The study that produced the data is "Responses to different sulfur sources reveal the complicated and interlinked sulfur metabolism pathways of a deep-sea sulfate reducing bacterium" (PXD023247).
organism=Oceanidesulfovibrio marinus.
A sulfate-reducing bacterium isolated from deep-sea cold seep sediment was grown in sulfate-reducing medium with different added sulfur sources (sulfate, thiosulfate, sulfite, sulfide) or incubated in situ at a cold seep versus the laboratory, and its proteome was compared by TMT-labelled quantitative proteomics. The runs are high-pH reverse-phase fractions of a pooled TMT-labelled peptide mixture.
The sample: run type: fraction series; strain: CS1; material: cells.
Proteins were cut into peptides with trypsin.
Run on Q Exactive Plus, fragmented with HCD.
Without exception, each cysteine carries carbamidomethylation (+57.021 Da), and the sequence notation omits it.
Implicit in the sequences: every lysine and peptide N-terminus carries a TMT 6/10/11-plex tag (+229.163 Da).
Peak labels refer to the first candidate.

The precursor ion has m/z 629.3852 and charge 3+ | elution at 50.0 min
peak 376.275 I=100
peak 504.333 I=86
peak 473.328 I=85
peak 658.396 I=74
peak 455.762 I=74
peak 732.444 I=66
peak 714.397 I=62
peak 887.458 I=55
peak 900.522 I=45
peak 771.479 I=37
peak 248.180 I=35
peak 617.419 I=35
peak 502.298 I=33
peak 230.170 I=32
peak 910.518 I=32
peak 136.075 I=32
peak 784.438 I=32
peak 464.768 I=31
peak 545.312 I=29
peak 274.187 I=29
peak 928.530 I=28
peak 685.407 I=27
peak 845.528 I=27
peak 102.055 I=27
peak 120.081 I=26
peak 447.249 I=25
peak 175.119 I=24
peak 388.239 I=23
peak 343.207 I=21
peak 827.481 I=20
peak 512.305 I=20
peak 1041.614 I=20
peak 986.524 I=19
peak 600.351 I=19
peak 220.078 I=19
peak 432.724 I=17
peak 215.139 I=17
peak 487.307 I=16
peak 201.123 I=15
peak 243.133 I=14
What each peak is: {"y1": 376.275, "y2": 504.333, "y3": 617.419, "y4": 732.444, "y5": 845.528, "b4": 600.351, "b5": 714.397, "b6": 827.481, "b7": 928.530, "b8": 1041.614, "y2-NH3": 487.307, "b7-H2O": 910.518, "Imm-E": 102.055, "intact tag": 230.170}
Best candidate: LGAENITLIDIQK
Assignment confidence: high, 99%
Theoretical neutral mass: 1885.1290 Da; Error: +2.5 ppm; Share of listed intensity explained: 40%; Backbone bonds with an ion: 9 of 12; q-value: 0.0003; Precursor neutral mass: 1885.134 Da; Order not shown by the fragments: L1-E4